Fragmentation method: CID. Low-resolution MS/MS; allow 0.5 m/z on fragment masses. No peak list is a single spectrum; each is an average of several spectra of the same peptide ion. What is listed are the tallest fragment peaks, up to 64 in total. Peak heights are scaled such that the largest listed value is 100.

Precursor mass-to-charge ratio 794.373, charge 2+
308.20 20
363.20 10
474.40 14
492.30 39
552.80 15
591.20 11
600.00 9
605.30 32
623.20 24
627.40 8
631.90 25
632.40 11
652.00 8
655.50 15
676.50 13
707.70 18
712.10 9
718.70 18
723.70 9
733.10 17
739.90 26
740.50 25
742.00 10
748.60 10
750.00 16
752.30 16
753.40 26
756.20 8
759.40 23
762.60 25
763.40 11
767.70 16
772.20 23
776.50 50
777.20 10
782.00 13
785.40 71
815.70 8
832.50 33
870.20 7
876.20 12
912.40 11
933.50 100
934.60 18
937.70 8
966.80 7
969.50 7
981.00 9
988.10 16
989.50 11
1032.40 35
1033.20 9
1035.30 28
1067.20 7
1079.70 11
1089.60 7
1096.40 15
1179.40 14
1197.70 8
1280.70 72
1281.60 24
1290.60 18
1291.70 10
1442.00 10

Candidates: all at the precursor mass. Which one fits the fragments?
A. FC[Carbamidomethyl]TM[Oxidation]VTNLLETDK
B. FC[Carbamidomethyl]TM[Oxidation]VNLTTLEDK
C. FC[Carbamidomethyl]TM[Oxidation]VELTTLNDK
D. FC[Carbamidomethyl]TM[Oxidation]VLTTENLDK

A, namely FC[Carbamidomethyl]TM[Oxidation]VTNLLETDK. Matched b and y ions per candidate: 15 for A, 9 for B, 7 for C and 7 for D.

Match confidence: near certain, 99%
Ion assignments: 933.50 is y8; 1280.70 is y11; 785.40 is parent-H2O(2+); 492.30 is y4; 832.50 is y7; 605.30 is y5; 1281.60 is y11 iso1; 308.20 is b2; 934.60 is y8 iso1; 363.20 is y3; 756.20 is b6; 1197.70 is a10; 627.40 is a5